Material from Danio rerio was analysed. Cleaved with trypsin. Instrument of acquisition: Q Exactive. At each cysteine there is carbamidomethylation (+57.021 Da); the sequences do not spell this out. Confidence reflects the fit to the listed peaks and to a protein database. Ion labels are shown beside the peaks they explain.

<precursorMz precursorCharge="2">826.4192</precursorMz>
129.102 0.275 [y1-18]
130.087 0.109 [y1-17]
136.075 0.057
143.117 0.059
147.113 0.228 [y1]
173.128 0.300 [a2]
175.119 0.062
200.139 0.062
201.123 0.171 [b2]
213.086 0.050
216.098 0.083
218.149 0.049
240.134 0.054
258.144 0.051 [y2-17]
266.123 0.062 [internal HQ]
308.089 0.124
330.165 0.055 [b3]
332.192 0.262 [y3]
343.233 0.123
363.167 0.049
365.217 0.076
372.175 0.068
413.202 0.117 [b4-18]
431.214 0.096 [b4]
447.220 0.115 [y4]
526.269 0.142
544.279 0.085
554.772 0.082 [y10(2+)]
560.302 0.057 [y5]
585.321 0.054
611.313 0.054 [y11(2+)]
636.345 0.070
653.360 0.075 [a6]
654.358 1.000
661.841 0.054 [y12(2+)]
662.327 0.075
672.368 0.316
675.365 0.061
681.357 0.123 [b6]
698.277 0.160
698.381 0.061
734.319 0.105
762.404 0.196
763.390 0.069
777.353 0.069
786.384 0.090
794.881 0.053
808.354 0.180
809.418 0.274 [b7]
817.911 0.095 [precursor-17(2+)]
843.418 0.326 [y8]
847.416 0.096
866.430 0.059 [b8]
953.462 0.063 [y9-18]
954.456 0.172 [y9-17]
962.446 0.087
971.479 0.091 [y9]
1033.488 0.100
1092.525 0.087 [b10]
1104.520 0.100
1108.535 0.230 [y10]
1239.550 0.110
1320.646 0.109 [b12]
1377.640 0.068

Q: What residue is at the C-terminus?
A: Lysine, i.e. K.

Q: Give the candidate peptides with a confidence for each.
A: SIETLHQGPEIDGQK
Confidence: very high